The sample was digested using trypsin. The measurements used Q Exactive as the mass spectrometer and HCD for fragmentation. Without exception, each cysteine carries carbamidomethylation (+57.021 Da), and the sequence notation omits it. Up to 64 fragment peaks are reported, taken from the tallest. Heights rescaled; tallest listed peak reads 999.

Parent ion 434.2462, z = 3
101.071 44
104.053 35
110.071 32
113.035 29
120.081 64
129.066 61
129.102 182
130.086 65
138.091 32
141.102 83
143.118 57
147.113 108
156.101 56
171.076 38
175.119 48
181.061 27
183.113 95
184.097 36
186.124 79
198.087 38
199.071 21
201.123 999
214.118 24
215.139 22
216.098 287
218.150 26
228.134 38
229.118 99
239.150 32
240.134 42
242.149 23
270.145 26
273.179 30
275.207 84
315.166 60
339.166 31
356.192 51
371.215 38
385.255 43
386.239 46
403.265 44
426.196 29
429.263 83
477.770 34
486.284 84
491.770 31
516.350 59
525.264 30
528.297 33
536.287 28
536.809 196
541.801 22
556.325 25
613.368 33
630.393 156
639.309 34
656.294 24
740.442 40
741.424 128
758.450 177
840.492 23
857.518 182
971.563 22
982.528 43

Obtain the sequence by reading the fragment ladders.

With m/z 434.2462 and charge 3+, the precursor has a neutral mass of 1299.717 Da.

Here is the y series, read from the C-terminus and starting from water plus a proton (19.018):
y1 147.113: +128.095 = K
y2 275.207: +128.094 = K
y3 403.265: +128.058 = Q
y4 516.350: +113.085 = L/I
y5 630.393: +114.043 = N
y6 758.450: +128.057 = Q
y7 857.518: +99.068 = V
y8 971.563: +114.045 = N
What remains between the final y ion and the whole peptide (MH+)? 329.16 = an open gap

What the steps support is (329.16 Da)NVQNLQKK; they leave the rest open. Mass does not tell L from I, so L stands for either.

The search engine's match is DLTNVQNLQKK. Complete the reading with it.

DLT accounts for the 329.16 gap (calc. 329.159).
The peptide's calculated mass is 1299.715 Da.

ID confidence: very high
Annotation:
- 101.071: Q immonium
- 129.102: y1-H2O
- 130.086: y1-NH3
- 147.113: y1
- 186.124: int(NV-CO)
- 198.087: int(TN-H2O)
- 201.123: a2
- 214.118: int(NV)
- 215.139: int(LT)
- 216.098: int(TN)
- 228.134: int(VQ)
- 229.118: b2
- 242.149: int(LQ)
- 275.207: y2
- 315.166: int(TNV)
- 356.192: int(QNL)
- 371.215: y6-NH3 2+
- 385.255: y3-H2O
- 386.239: y3-NH3
- 403.265: y3
- 426.196: b4-H2O
- 429.263: y7 2+
- 477.770: y8-NH3 2+
- 486.284: y8 2+
- 516.350: y4
- 525.264: b5-H2O
- 528.297: y9-NH3 2+
- 536.809: y9 2+
- 613.368: y5-NH3
- 630.393: y5
- 741.424: y6-NH3
- 758.450: y6
- 840.492: y7-NH3
- 857.518: y7
- 971.563: y8